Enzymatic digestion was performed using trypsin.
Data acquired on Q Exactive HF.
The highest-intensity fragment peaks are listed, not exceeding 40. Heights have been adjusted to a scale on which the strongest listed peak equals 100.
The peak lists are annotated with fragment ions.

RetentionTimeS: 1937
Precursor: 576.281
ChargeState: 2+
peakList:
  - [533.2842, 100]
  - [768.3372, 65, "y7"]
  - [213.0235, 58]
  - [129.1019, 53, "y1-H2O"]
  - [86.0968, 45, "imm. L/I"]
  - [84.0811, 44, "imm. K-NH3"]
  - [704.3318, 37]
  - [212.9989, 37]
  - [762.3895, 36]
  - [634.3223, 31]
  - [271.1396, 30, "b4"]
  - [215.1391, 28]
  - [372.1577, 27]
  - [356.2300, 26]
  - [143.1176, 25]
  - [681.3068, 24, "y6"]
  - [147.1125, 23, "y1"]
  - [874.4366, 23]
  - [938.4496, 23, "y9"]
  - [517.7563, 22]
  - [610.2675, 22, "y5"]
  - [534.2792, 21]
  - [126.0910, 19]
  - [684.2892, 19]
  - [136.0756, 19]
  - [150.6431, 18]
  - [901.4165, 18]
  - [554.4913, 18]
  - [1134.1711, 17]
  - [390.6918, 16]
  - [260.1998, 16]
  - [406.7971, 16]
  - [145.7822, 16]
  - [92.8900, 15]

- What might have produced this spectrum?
  GGVGLSAVM[Oxidation]GC[Carbamidomethyl]K
Confidence: 0.99

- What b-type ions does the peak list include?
  b4.

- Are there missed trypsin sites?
  No, none.

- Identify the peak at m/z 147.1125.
  mz=147.1125; ion=y1; description=the last residue (K), charge 1+

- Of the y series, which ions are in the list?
  y1, y5, y6, y7 and y9.